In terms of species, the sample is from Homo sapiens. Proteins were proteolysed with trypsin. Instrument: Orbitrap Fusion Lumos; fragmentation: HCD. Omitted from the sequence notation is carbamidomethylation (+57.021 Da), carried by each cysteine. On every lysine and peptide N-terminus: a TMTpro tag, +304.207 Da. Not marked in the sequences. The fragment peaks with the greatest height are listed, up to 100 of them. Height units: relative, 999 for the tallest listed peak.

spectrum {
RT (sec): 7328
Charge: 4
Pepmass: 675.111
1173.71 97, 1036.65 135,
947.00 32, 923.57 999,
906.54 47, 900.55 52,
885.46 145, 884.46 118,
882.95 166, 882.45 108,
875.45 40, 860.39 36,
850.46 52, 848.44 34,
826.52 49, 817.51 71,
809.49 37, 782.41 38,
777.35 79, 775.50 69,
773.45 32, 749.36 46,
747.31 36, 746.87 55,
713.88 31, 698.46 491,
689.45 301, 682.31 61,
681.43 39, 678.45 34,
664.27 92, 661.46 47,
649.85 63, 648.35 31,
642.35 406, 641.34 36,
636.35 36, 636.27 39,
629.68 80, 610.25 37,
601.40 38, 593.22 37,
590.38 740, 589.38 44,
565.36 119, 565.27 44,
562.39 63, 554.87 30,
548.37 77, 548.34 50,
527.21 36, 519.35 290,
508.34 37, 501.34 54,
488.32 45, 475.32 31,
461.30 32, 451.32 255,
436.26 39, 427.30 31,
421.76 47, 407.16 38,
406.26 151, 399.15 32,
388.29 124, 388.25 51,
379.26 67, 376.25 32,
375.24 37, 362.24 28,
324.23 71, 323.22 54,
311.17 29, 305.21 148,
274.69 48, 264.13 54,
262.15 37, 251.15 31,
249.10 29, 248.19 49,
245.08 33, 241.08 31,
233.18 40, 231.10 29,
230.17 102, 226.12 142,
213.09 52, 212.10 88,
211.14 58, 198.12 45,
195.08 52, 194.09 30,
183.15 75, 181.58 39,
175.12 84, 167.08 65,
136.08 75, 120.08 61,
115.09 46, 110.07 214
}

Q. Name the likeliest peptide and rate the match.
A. TIAVQT[Phospho]PDGEQHLPQPLLLSR
Certainty: firm

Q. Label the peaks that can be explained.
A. 110.07 [imm H], 175.12 [y1], 183.15 [LP-CO internal], 198.12 [PQ-CO internal], 211.14 [LP internal], 213.09 [PD internal], 226.12 [PQ internal], 251.15 [HL internal], 262.15 [y2], 305.21 [whole tag], 324.23 [PLL internal], 375.24 [y3], 399.15 [PDGE internal], 406.26 [b1], 436.26 [LPQP internal], 488.32 [y4], 501.34 [b2-H2O], 519.35 [b2], 527.21 [PDGEQ internal], 562.39 [a3], 590.38 [b3], 601.40 [y5], 661.46 [a4], 664.27 [PDGEQH internal], 681.43 [y6-NH3], 689.45 [b4], 698.46 [y6], 782.41 [b12-H3PO4++], 809.49 [y7-NH3], 817.51 [b5], 826.52 [y7], 850.46 [y15++], 900.55 [b6-H3PO4], 906.54 [y8-NH3], 923.57 [y8], 1036.65 [y9], 1173.71 [y10]

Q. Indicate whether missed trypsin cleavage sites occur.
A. Zero.